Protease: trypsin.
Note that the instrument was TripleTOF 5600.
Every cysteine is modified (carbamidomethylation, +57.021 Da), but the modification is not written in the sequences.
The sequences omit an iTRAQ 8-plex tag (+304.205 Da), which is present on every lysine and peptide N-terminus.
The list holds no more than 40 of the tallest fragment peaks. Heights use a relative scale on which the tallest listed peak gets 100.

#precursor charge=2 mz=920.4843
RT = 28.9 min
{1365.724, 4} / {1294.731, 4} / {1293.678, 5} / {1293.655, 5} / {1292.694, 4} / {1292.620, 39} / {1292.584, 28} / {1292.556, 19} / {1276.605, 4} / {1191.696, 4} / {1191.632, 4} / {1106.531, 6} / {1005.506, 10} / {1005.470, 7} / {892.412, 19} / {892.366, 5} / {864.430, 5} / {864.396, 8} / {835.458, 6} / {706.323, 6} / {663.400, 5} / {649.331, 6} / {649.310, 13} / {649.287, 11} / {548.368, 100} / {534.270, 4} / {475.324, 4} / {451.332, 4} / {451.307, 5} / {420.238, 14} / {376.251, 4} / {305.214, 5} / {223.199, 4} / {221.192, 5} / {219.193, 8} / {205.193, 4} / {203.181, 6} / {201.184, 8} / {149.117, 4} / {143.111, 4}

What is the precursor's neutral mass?
1838.954 Da, the result of (m/z minus 1.00728) times 2.

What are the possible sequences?
DNDGWITADPK (firm)

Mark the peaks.
548.368 = y2 | 1292.620 = b9 | 892.412 = b5 | 420.238 = b1 | 649.310 = b3 | 1005.506 = b6 | 1106.531 = b7 | 706.323 = b4 | 305.214 = intact tag | 663.400 = y3